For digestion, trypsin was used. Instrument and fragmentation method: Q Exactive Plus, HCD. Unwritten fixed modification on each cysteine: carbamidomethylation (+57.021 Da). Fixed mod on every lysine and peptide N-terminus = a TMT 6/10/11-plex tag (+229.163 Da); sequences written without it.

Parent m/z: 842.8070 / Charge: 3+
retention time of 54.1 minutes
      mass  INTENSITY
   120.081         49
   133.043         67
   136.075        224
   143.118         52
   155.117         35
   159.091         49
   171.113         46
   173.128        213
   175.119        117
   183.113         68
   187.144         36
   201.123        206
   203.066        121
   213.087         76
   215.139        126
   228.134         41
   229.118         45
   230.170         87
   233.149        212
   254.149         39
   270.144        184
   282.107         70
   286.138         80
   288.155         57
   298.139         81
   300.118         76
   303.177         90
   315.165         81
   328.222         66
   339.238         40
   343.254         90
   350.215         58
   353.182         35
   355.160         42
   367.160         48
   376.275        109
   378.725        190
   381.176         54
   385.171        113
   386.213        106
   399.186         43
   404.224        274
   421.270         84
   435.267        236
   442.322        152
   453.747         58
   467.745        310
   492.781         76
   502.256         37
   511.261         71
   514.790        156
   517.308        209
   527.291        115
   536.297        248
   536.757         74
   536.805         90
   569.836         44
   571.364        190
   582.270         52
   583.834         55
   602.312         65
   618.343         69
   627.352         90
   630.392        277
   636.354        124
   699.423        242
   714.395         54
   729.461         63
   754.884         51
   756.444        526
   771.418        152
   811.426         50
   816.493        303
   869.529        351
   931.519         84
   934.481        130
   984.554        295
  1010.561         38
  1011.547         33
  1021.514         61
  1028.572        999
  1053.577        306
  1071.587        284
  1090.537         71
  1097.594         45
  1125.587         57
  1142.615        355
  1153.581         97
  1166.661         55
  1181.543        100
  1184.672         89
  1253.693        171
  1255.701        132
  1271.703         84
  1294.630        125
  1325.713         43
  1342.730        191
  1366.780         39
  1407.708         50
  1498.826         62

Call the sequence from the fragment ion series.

For the precursor at m/z 842.8070 in charge state 3+, the neutral mass is 2525.399 Da.

From a start of water plus a proton (19.018), the y ions read from the C-terminal end:
y1 175.119: +156.101 = R
y2 303.177: +128.058 = Q
y3 404.224: +101.047 = T
y4 517.308: +113.084 = L/I
y5 630.392: +113.084 = L/I
y6 729.461: +99.069 = V
y7 816.493: +87.032 = S
y8 931.519: +115.026 = D
y9 1028.572: +97.053 = P
y10 1142.615: +114.043 = N
y11 1255.701: +113.086 = L/I
y12 1342.730: +87.029 = S
Delta (MH+ - last y): 1183.68 = an unresolved gap

Reading from the N-terminal end, the b series starts at a proton (1.007):
b1 343.254: +342.247 = L/I with the terminal +229.16
b2 442.322: +99.068 = V
b3 571.364: +129.042 = E
b4 699.423: +128.059 = Q
b5 756.444: +57.021 = G
b6 869.529: +113.085 = L/I
b7 984.554: +115.025 = D
b8 1071.587: +87.033 = S
b9 1184.672: +113.085 = L/I
b10 1271.703: +87.031 = S
b12 1498.826: +227.123 = a mass that would fit A + R, or L/I + N, or Q + V

Peptide match LVEQGIDSISLNPDSVLLTQR; calc. mass 2525.390 Da. These steps cannot tell L from I.

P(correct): 99%
Peaks accounted for:
143.118  internal-GI-CO
171.113  internal-GI
173.128  internal-SI-CO
175.119  y1
183.113  internal-SI-H2O
187.144  internal-LT-CO
201.123  internal-SI
203.066  internal-DS
213.087  internal-PD
215.139  internal-LT
228.134  internal-LN
229.118  internal-VE
230.170  intact tag
270.144  internal-SIS-H2O
282.107  internal-PDS-H2O
286.138  internal-GID
288.155  internal-SIS
300.118  internal-PDS
303.177  y2
315.165  internal-SLN
328.222  internal-LLT
343.254  b1
386.213  y3-H2O
399.186  internal-PDSV
404.224  y3
442.322  b2
514.790  y9++
517.308  y4
571.364  b3
630.392  y5
699.423  b4
729.461  y6
756.444  b5
816.493  y7
869.529  b6
931.519  y8
984.554  b7
1010.561  y9-H2O
1011.547  y9-NH3
1028.572  y9
1053.577  b8-H2O
1071.587  b8
1125.587  y10-NH3
1142.615  y10
1166.661  b9-H2O
1184.672  b9
1253.693  b10-H2O
1255.701  y11
1271.703  b10
1325.713  y12-NH3
1342.730  y12
1366.780  b11-H2O
1498.826  b12